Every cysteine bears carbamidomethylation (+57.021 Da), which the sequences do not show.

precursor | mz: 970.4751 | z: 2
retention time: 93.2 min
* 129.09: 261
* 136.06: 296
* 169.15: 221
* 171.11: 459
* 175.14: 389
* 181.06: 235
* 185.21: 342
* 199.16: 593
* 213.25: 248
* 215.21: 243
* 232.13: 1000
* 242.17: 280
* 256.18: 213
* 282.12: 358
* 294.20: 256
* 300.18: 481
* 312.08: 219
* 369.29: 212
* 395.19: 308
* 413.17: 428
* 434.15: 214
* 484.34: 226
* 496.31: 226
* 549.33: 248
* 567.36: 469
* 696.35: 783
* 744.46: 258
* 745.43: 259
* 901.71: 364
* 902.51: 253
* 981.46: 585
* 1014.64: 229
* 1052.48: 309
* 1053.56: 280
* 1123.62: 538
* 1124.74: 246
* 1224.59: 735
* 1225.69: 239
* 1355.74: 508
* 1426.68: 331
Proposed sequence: TPTLTAMTAAGLDYVSDGR
How sure: 99%
Modifications: none
Mass error: -0.0 ppm
Backbone bonds with an ion: 13 of 18
Species: Mycolicibacterium smegmatis
Observed mass: 1938.936 Da
Order taken from the database: T1-P2, G11-D13, Y14-V15, S16-D17
Interpreted peaks: 232.13 = y2 | 696.35 = y6 | 1224.59 = y12 | 199.16 = b2 | 981.46 = y9 | 1123.62 = y11 | 1355.74 = y13 | 300.18 = b3 | 567.36 = b6-H2O | 171.11 = a2 | 413.17 = b4 | 175.14 = y1 | 282.12 = b3-H2O | 1426.68 = y14 | 1052.48 = y10 | 395.19 = b4-H2O | 136.06 = imm Y | 1124.74 = y11 iso1 | 215.21 = y2-NH3 | 1225.69 = y12 iso1 | 181.06 = b2-H2O | 496.31 = b5-H2O | 434.15 = y4

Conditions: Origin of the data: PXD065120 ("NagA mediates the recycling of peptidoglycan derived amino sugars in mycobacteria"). Organism(s): Mycolicibacterium smegmatis. Proteolysis was carried out with trypsin. Acquisition instrument: Orbitrap Fusion. Fragments were measured at unit resolution, so match them within 0.5 m/z.